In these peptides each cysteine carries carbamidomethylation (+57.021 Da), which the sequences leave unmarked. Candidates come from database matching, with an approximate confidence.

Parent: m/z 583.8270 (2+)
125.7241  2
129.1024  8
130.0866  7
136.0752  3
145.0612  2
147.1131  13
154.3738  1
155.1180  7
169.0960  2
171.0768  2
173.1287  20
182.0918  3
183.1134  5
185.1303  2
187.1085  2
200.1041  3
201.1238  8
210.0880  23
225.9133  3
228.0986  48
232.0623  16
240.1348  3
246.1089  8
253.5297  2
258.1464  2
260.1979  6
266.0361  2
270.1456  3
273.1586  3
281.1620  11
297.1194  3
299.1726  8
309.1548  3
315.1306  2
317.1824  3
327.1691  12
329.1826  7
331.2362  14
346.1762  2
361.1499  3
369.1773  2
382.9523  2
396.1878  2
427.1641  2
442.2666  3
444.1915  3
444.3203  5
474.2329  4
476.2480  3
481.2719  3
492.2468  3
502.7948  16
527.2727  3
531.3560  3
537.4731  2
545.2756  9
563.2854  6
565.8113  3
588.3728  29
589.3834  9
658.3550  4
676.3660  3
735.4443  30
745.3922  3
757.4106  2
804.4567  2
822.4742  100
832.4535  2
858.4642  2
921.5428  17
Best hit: GSTVSFGSIAIK
Conf.: 99%
Chemical formula: C52H87N13O17
Calculated mass: 1165.6343 Da
Share of listed intensity explained: 67%
Bond coverage: 10 of 11
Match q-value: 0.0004
Identified fragments:
ion	m/z
y1	147.1131
y2	260.1979
y3	331.2362
y4	444.3203
y5	531.3560
y6	588.3728
y7	735.4443
y8	822.4742
y9	921.5428
b2	145.0612
b3	246.1089
y1-18	129.1024
y1-17	130.0866
y8-18	804.4567
y10-18^2	502.7948
b3-18	228.0986
b4-18	327.1691
internal-VS-18	169.0960
internal-TV-28	173.1287
internal-TV-18	183.1134
internal-IA	185.1303
internal-VS	187.1085
internal-TV	201.1238
internal-GSI-18	240.1348
internal-GSI	258.1464
internal-GSIA	329.1826

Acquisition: Enzymatic digestion was performed using trypsin. These are HCD spectra acquired on Q Exactive HF.